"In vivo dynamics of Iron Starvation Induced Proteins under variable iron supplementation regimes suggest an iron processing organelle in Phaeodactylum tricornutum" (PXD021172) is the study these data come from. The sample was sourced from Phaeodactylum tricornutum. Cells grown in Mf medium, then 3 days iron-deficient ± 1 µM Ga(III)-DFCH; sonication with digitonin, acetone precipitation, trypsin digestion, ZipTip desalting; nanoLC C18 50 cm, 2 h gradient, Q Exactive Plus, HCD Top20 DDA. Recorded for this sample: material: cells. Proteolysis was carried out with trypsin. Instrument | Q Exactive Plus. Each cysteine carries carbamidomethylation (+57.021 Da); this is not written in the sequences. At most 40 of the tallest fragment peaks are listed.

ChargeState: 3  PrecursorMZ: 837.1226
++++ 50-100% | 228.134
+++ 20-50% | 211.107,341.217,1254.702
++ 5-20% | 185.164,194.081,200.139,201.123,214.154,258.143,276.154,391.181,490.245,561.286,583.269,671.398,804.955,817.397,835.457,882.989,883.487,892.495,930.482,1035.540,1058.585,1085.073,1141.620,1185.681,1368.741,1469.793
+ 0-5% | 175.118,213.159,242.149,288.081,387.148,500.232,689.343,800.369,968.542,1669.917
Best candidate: VQIVGDDLTVTNPVKIQQAVDEK
Est. probability: 99%
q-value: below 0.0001
Labelled peaks: internal IV-CO 185.164, a2 200.139, internal TV 201.123, b2-NH3 211.107, internal IV 213.159, internal QI-CO 214.154, b2 228.134, internal QI 242.149, y2-H2O 258.143, y2 276.154, internal GDD 288.081, b3 341.217, internal VGDD 387.148, y3 391.181, y4 490.245, y5 561.286, y6 689.343, y7-NH3 800.369, y7 817.397, y15²⁺ 835.457, y16-H2O²⁺ 882.989, y16-NH3²⁺ 883.487, y8 930.482, y19²⁺ 1035.540, y9 1058.585, y20²⁺ 1085.073, b11 1141.620, y11 1254.702, y12 1368.741, y13 1469.793, y15 1669.917